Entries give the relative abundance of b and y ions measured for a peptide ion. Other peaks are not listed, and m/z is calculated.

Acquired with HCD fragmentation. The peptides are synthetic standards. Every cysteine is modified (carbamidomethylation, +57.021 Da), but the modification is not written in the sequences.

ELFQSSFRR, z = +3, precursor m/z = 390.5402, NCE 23
175.119:0.02 y1,
243.134:0.02 b2,
283.164:0.03 y4²⁺,
326.680:0.44 y5²⁺,
390.709:0.72 y6²⁺,
464.243:1.00 y7²⁺,
520.785:0.05 y8²⁺

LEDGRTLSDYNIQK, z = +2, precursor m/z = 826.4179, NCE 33
147.113:0.36 y1,
243.134:0.13 b2,
275.171:0.43 y2,
388.255:0.18 y3,
494.241:0.12 b9²⁺,
502.298:0.09 y4,
571.283:0.07 b5,
575.772:0.09 b10²⁺,
632.794:0.18 b11²⁺,
647.841:0.24 y11²⁺,
665.362:0.17 y5,
689.336:0.08 b12²⁺,
705.355:0.07 y12²⁺,
785.415:0.15 b7,
867.421:0.06 y7,
872.447:0.09 b8,
987.474:0.92 b9,
1150.537:0.32 b10,
1264.580:1.00 b11,
1377.664:0.41 b12,
1505.723:0.14 b13

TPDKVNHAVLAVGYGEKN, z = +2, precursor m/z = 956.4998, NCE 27
261.156:0.57 y2,
442.230:0.29 b4,
447.220:0.43 y4,
541.298:0.43 b5,
610.283:0.14 y5,
655.341:0.29 b6,
667.305:1.00 y6,
766.373:0.43 y7,
792.400:0.29 b7,
799.936:0.57 y15²⁺,
826.426:0.29 b16²⁺,
837.410:0.57 y8,
857.450:0.57 y16²⁺,
863.437:0.29 b8,
890.473:0.71 b17²⁺,
905.976:0.29 y17²⁺,
950.494:0.43 y9,
962.505:0.57 b9,
1049.563:0.29 y10,
1075.589:0.43 b10,
1120.600:0.29 y11,
1146.627:0.43 b11,
1245.695:0.71 b12,
1257.659:0.29 y12,
1371.702:0.29 y13,
1465.780:0.14 b14